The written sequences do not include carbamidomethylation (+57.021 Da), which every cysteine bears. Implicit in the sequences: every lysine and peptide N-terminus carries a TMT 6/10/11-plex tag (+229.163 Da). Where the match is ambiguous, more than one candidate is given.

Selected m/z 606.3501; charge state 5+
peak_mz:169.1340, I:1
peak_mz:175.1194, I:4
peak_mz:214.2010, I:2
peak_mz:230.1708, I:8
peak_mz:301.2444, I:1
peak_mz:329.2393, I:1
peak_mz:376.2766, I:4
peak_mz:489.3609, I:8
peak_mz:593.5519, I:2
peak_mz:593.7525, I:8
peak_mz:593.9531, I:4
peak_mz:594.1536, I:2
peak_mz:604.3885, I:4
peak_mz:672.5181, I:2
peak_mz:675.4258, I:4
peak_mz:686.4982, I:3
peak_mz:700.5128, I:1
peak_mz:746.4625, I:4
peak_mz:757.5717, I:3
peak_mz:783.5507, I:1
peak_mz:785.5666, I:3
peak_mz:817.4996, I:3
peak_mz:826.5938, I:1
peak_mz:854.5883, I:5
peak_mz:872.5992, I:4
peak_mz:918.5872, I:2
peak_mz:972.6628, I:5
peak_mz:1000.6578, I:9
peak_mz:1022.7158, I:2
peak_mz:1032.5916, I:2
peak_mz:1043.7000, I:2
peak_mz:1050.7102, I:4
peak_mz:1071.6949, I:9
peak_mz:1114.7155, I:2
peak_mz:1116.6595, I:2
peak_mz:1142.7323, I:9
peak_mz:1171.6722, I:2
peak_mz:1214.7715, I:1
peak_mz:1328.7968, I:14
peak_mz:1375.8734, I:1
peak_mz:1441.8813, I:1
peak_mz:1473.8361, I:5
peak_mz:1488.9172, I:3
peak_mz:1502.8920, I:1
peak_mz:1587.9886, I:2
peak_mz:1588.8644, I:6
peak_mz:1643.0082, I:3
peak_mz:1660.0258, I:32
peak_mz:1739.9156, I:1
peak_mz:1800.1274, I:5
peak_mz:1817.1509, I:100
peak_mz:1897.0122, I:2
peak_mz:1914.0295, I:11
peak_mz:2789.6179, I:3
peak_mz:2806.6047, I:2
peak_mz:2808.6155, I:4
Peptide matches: {"LKM[+15.9949]APVPLDDSNRPASLTKDR": "very likely, 90%"}
PTMs: oxidation on M3
Formula: C123[13C]12H230N33[15N]3O39S
Monoisotopic mass: 3026.7155 Da
Intensity explained: 18%
Cleavages seen: 7 of 20
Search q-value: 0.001
Protein: Bcl-2-associated transcription factor 1 (BCLAF1, Q9NYF8)
Residues: 549-569
Observed mass: 3026.714 Da
Residues the ladder does not order: L1-K2, M3-A4, P5-V6, P7-D9, S11-R13, P14-D20
Peaks accounted for:
y1+: 175.12
tag ion: 230.17
parent-CH4SO^5: 593.55
a2+: 672.52
b2+: 700.51
b3-CH4SO+: 783.55
b4-CH4SO+: 854.59
b4+: 918.59
b6-CH4SO+: 1050.71
b6+: 1114.72
y8+: 1116.66
b9-CH4SO+: 1375.87
y11+: 1473.84
y12+: 1588.86
y15-NH3+: 1897.01
y15+: 1914.03
b20-CH4SO+: 2789.62

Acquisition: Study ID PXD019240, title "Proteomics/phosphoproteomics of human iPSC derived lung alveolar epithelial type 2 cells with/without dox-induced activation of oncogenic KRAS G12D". The sample material stems from Homo sapiens. Conditions of this sample: strain: iPSC line with NKX2-1 GFP and SFTPC tdTomato reporters; material: iPSC-derived alveolar epithelial type 2 cells; genotype: doxycycline-inducible KRAS G12D in AAVS1; extract: whole proteome; tmt mix: doxycycline vs vehicle. For digestion, trypsin was used. Run on Q Exactive HF-X. Where isotope peaks gave a fragment's charge, it was converted to its singly charged m/z.